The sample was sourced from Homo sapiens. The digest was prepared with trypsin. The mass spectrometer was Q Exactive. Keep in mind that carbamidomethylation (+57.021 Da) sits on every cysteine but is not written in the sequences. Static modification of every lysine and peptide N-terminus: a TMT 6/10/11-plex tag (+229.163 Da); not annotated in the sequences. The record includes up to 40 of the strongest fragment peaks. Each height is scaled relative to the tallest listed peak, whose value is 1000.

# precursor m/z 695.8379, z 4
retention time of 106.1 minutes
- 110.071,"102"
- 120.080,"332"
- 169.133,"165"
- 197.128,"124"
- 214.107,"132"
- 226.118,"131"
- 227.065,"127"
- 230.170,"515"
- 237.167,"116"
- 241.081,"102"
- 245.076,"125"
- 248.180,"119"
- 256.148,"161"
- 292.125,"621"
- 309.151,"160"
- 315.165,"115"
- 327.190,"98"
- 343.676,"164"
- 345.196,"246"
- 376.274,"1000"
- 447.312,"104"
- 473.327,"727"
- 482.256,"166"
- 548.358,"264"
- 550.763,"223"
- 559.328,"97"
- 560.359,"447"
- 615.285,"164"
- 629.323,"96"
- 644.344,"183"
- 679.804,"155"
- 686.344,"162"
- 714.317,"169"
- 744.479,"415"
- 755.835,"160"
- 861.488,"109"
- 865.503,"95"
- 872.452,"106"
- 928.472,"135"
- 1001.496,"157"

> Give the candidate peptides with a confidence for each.
DHFGLEGDEESTMLEDSVSPK 99%

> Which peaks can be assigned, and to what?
{"y1": 376.274, "y2": 473.327, "y2(2+)": 237.167, "y3": 560.359, "y6": 861.488, "b1": 345.196, "b2": 482.256, "b3": 629.323, "b3(2+)": 315.165, "b4": 686.344, "b4(2+)": 343.676, "b6": 928.472, "b8(2+)": 550.763, "b9(2+)": 615.285, "b10(2+)": 679.804, "b11-H2O(2+)": 714.317, "internal DE-H2O": 227.065, "internal DE": 245.076, "imm H": 110.071, "imm F": 120.080, "tag ion": 230.170}

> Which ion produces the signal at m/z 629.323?
The peak at m/z 629.323 is the ion b3, which here means the first 3 residues (DHF), charge 1+.

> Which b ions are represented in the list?
b1, b2, b3, b4, b6, b8, b9 and b10.